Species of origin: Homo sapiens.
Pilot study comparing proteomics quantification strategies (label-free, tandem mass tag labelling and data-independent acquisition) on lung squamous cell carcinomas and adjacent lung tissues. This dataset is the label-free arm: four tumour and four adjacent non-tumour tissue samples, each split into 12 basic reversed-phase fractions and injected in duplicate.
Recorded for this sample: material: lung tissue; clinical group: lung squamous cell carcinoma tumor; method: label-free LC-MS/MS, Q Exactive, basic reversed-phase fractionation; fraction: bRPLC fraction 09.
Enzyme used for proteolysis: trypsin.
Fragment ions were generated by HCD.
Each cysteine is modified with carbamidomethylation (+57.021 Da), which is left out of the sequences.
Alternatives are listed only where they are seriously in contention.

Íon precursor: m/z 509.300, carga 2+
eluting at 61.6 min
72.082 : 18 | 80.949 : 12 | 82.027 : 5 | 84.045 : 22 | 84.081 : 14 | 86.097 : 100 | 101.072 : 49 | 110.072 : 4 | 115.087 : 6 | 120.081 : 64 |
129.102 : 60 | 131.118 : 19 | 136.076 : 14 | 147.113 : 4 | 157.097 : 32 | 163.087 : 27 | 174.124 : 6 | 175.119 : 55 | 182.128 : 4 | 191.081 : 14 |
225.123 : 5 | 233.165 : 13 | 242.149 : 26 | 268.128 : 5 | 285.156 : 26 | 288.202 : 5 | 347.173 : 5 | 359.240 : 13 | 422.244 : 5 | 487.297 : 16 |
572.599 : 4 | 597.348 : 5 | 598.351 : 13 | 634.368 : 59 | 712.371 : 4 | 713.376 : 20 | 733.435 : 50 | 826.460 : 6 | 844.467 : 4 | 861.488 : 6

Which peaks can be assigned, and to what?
{"86.097": "imm. L/I", "120.081": "imm. F", "129.102": "a1", "634.368": "y5", "175.119": "y1", "733.435": "y6", "101.072": "imm. Q", "157.097": "b1", "285.156": "b2", "84.045": "imm. Q-NH3", "72.082": "imm. V", "487.297": "y4", "359.240": "y3", "861.488": "y7", "288.202": "y2", "268.128": "b2-NH3", "347.173": "internal FQA", "844.467": "y7-NH3", "712.371": "b6-H2O"}

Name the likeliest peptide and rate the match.
(carb)-LQVFQALR
Confidence in the match: 90%

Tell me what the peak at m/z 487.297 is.
You are looking at y4 at m/z 487.297, which corresponds to the last 4 residues (QALR), charge 1+.

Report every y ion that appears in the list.
y1, y2, y3, y4, y5, y6 and y7.

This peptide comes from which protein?
GDH/6PGL endoplasmic bifunctional protein (H6PD, O95479), residues 294 to 301.